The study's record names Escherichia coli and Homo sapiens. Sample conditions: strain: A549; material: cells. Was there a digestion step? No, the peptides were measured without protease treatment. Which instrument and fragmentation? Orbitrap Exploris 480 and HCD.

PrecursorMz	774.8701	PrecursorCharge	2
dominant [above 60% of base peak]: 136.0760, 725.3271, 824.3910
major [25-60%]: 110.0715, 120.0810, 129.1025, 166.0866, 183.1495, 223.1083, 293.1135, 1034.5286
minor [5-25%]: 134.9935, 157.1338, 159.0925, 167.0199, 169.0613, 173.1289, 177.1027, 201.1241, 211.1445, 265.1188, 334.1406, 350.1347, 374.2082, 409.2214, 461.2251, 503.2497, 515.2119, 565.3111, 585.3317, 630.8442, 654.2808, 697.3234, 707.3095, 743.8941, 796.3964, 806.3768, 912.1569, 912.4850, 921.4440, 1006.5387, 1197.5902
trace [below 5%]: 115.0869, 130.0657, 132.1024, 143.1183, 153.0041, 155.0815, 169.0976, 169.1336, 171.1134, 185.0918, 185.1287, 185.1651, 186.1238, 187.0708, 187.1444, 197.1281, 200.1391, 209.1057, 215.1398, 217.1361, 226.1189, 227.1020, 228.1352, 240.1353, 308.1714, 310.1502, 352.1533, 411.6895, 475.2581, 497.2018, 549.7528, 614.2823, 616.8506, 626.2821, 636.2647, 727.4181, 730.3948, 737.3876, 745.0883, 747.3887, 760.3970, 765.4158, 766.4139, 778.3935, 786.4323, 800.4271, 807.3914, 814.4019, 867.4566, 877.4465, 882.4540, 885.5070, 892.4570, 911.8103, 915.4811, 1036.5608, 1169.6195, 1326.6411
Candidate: SGDGVTHAVPIYEGF
Estimated probability: 99%
PTMs: none; Chemical formula: C70H101N17O23; Calculated monoisotopic mass: 1547.7256 Da; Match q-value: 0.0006; Measured neutral mass: 1547.726 Da
Annotated peaks: 110.0715 [H immonium], 120.0810 [F immonium], 136.0760 [Y immonium], 143.1183 [AV-CO internal], 166.0866 [y1], 169.0613 [EG-H2O internal], 169.1336 [VP-CO internal], 171.1134 [AV internal], 173.1289 [VT-CO internal], 183.1495 [PI-CO internal], 187.0708 [EG internal], 197.1281 [VP internal], 201.1241 [VT internal], 209.1057 [HA internal], 211.1445 [PI internal], 223.1083 [y2], 265.1188 [YE-CO internal], 293.1135 [YE internal], 308.1714 [HAV internal], 310.1502 [THA internal], 334.1406 [y3-H2O], 350.1347 [YEG internal], 352.1533 [y3], 374.2082 [PIY internal], 409.2214 [VTHA internal], 461.2251 [b10 2+], 497.2018 [y4-H2O], 503.2497 [PIYE internal], 515.2119 [y4], 654.2808 [b7], 697.3234 [a8], 707.3095 [b8-H2O], 725.3271 [b8], 796.3964 [a9], 806.3768 [b9-H2O], 824.3910 [b9], 877.4465 [y8-H2O], 921.4440 [b10], 1006.5387 [a11], 1034.5286 [b11], 1197.5902 [b12], 1326.6411 [b13]